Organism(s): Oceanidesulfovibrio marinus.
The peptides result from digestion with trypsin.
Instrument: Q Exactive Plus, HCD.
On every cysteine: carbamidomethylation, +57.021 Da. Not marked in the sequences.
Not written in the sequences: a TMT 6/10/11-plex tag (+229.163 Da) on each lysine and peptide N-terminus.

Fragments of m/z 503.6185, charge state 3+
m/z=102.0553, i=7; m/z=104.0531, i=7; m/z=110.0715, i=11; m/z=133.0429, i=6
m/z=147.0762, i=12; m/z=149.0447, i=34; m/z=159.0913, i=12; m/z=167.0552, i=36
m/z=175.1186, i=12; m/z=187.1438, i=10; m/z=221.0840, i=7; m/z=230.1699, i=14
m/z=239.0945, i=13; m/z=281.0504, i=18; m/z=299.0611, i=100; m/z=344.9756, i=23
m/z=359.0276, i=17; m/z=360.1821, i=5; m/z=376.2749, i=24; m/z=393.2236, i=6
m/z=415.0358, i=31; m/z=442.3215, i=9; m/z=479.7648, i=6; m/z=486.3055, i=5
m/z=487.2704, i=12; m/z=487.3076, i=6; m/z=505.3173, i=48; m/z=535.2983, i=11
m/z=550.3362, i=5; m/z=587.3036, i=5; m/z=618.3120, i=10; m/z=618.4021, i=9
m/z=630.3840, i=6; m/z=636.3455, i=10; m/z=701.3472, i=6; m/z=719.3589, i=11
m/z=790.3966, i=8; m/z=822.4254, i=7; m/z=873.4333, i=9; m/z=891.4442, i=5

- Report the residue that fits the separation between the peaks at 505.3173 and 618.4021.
  Gap of 113.0848 observed, consistent with residue mass 113.0841 for leucine or isoleucine (L/I).

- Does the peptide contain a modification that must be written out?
  No, there is none to report.

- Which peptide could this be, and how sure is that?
  QEMTATIEK, secure, 99%

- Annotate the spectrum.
  E immonium 102.0553, M immonium 104.0531, tag ion 230.1699, y1 376.2749, b2 487.2704, y2-H2O 487.3076, y2 505.3173, b3 618.3120, y3 618.4021, b4-H2O 701.3472, b4 719.3589, b5 790.3966, b6-H2O 873.4333, b6 891.4442

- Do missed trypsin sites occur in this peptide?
  Missed cleavages: none.

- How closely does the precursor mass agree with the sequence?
  Calculated m/z: 503.6180; error: +1.0 ppm.

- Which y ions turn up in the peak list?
  y1, y2 and y3.